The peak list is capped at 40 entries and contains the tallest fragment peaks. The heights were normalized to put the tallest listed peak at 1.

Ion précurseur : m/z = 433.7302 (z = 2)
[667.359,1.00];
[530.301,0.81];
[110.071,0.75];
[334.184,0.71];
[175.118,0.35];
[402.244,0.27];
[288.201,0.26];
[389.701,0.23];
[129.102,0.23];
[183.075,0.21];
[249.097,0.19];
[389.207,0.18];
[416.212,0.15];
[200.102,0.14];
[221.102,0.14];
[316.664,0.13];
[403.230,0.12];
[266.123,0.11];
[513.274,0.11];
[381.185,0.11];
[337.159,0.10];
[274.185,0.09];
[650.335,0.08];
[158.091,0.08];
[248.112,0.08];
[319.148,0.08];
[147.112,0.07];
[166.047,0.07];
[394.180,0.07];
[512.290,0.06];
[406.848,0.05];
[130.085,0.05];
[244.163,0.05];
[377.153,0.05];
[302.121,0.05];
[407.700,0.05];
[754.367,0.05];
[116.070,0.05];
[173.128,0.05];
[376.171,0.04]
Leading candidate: AQHQQVR [0.99]
Modified residues: none
Molecular formula: C35H59N15O11
Precursor mass error: -6.9 ppm
Matched intensity: 70%
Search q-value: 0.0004
Protein: Small ribosomal subunit protein eS1 (RPS3A, P61247)
Protein's organism: Homo sapiens
Residues whose order the peaks leave open: A1-Q2
Ions assigned: 110.071: imm(H), 158.091: y1-NH3, 175.118: y1, 183.075: b2-NH3, 200.102: b2, 266.123: internal QH, 274.185: y2, 319.148: b3-H2O, 334.184: y5 2+, 337.159: b3, 389.701: y6-NH3 2+, 394.180: internal QHQ, 402.244: y3, 512.290: y4-H2O, 513.274: y4-NH3, 530.301: y4, 650.335: y5-NH3, 667.359: y5

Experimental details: The material is from Homo sapiens. The sample: strain: A549; material: cell lysate immunoprecipitate; extract: anti-FLAG immunoprecipitation. Proteolytic enzyme: trypsin. MS2 spectra: HCD, acquired on Orbitrap Exploris 480.